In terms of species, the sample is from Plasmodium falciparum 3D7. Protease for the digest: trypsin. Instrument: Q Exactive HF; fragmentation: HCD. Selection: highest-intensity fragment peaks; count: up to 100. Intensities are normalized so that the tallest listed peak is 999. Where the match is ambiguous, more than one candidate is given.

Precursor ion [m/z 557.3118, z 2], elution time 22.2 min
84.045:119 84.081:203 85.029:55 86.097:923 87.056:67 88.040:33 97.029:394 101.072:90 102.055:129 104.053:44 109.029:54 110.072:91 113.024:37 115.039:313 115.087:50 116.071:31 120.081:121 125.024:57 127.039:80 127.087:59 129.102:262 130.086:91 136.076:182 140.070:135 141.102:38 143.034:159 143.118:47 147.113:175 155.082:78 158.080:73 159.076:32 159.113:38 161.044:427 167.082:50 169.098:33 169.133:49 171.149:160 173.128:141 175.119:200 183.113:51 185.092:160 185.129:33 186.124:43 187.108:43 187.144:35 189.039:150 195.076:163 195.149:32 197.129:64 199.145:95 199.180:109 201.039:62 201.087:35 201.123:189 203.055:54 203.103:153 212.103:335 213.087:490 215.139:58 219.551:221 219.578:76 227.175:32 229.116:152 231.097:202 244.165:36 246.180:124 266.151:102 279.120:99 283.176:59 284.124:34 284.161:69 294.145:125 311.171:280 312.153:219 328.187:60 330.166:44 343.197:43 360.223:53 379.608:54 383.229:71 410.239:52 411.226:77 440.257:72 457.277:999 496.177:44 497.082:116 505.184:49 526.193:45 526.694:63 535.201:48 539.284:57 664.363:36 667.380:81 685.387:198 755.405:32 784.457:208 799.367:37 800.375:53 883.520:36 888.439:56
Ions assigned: 457.277: y4, 213.087: b2-H2O, 311.171: internal VPN, 129.102: y1-H2O, 312.153: b3-H2O, 784.457: y7, 84.081: Imm-K-NH3, 231.097: b2, 685.387: y6, 147.113: y1, 203.103: a2, 102.055: a1, 246.180: y2, 84.045: Imm-E-H2O, 130.086: y1-NH3, 667.380: y6-H2O, 411.226: b4-H2O, 87.056: Imm-N, 328.187: internal VVE, 360.223: y3, 410.239: internal VPNV, 330.166: b3, 343.197: y6++, 883.520: y8
Proposed peptide: ETVVEVPNVK, 0.99
Monoisotopic mass: 1112.6077 Da
Bond coverage: 7 of 9
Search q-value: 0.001
Protein match: Cell division cycle protein 48 homologue, putative (PF3D7_0619400, C6KT34)
Position in protein: 469-478
Organism: Plasmodium falciparum
Precursor neutral mass: 1112.609 Da